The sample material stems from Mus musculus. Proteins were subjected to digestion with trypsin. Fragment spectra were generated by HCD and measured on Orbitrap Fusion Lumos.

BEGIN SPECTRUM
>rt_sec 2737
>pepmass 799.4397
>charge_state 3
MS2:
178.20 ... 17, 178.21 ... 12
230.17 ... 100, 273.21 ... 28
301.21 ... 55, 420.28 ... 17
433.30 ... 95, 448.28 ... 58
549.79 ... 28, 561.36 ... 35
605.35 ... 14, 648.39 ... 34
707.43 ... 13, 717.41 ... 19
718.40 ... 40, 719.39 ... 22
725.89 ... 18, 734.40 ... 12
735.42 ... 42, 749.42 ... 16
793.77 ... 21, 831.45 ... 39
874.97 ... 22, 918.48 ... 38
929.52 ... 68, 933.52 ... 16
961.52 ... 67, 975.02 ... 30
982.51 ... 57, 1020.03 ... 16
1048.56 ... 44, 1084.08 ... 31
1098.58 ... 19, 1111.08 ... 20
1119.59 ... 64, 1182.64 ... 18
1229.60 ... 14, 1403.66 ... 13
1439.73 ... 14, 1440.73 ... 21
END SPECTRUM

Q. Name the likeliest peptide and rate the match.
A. [+229.1629]-AFLSSPEHVNRPINGN[+0.9840]GK[+229.1629] 0.99

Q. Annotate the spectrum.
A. 230.17 = tag ion; 273.21 = a1+; 301.21 = b1+; 420.28 = a2+; 433.30 = y2+; 448.28 = b2+; 549.79 = b8++; 561.36 = b3+; 605.35 = y4+; 648.39 = b4+; 707.43 = a5+; 717.41 = b5-H2O+; 718.40 = y11++; 719.39 = y5+; 725.89 = b11-NH3++; 734.40 = b11++; 735.42 = b5+; 793.77 = precursor-NH3+++; 831.45 = y13++; 874.97 = y14++; 918.48 = y15++; 929.52 = y7+; 933.52 = a7+; 961.52 = b7+; 975.02 = y16++; 982.51 = b16++; 1048.56 = y17++; 1098.58 = b8+; 1182.64 = y9-NH3+

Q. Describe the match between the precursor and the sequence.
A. We calculate m/z 799.4411, so the error is -1.7 ppm.